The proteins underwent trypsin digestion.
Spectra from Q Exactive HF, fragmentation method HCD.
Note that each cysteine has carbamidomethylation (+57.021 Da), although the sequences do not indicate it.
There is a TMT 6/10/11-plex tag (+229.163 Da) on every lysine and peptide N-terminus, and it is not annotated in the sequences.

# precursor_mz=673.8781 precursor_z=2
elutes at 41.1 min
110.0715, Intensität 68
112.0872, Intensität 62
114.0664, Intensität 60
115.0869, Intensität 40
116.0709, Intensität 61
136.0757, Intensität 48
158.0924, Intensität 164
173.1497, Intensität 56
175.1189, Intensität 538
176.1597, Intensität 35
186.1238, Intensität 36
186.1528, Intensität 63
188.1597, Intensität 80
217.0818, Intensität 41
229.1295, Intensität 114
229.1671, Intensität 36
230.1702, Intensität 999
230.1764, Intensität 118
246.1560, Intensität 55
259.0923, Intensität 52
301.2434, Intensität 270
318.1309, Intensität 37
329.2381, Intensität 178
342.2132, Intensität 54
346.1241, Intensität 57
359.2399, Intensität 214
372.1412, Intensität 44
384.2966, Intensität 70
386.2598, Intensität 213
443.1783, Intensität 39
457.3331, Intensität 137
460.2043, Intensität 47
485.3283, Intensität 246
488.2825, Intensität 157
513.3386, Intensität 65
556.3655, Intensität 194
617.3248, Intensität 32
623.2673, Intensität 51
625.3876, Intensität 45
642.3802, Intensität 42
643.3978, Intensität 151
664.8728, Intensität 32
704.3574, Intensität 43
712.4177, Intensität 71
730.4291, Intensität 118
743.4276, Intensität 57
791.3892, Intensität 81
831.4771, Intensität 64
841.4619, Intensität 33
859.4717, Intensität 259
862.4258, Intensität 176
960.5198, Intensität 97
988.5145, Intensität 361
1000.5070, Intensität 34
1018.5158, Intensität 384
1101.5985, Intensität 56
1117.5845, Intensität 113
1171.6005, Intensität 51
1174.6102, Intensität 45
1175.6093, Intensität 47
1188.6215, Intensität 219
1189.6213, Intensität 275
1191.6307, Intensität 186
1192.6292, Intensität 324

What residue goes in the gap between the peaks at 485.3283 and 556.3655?
Peak-to-peak difference 71.0372; matches alanine (A), residue mass 71.0371.

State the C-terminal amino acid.
Arginine [R].

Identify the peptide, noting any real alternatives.
* VGVASSEELAR 99%

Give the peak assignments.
{"230.1702": "intact tag", "175.1189": "y1", "1018.5158": "y10", "988.5145": "b8", "301.2434": "a1", "859.4717": "b7", "485.3283": "b3", "359.2399": "y3", "386.2598": "b2", "556.3655": "b4", "329.2381": "b1", "862.4258": "y8", "158.0924": "y1-NH3", "488.2825": "y4", "643.3978": "b5", "457.3331": "a3", "730.4291": "b6", "229.1295": "y2-NH3", "960.5198": "a8", "791.3892": "y7", "712.4177": "b6-H2O", "831.4771": "a7", "112.0872": "immonium R-NH3", "346.1241": "SEE internal", "1101.5985": "b9", "246.1560": "y2", "342.2132": "y3-NH3", "259.0923": "EE internal", "625.3876": "b5-H2O", "704.3574": "y6", "217.0818": "SE internal", "1000.5070": "y10-H2O", "841.4619": "b7-H2O", "617.3248": "y5", "664.8728": "prec-H2O++"}

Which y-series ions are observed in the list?
y1, y2, y3, y4, y5, y6, y7, y8 and y10.

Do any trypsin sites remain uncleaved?
Missed cleavages: none.